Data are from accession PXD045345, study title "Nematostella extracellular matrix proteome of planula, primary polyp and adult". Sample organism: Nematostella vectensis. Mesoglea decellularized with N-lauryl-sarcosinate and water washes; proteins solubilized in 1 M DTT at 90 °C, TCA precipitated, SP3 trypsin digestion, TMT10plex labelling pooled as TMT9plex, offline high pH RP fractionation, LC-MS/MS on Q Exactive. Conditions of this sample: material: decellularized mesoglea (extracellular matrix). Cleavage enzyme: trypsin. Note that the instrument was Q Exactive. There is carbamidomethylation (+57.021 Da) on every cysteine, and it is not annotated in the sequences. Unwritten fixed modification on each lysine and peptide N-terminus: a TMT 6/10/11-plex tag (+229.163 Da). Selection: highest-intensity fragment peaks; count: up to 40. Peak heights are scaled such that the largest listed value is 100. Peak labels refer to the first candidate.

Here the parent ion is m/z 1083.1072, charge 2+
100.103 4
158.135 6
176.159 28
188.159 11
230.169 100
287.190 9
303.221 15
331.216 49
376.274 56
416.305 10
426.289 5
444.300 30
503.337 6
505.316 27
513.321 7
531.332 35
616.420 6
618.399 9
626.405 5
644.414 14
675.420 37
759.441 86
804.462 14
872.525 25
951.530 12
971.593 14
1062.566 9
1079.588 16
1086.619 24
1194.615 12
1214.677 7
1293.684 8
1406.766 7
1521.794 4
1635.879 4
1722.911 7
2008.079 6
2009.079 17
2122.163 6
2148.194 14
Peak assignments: 230.169 -> cleaved tag; 303.221 -> a1; 331.216 -> b1; 376.274 -> y1; 416.305 -> a2; 426.289 -> b2-H2O; 444.300 -> b2; 503.337 -> a3; 505.316 -> y2; 513.321 -> b3-H2O; 531.332 -> b3; 616.420 -> a4; 618.399 -> y3; 626.405 -> b4-H2O; 644.414 -> b4; 675.420 -> y4; 759.441 -> b5; 804.462 -> y5; 872.525 -> b6; 951.530 -> y6; 971.593 -> b7; 1062.566 -> y7-NH3; 1079.588 -> y7; 1086.619 -> b8; 1194.615 -> y8; 1214.677 -> b9; 1293.684 -> y9; 1406.766 -> y10; 1521.794 -> y11
Call: TLSLDIVDQFEGLEK
Confidence: very high
Elemental formula: C92[13C]8H163N19[15N]2O31 | Calculated mass: 2164.2033 Da | Explained intensity: 85% | Backbone bonds with an ion: 14 of 14 | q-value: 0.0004 | Source protein: Alanine--glyoxylate aminotransferase (NEMVEDRAFT_v1g170730, A7SHM7) | Protein positions: 270-284 | Precursor neutral mass: 2164.200 Da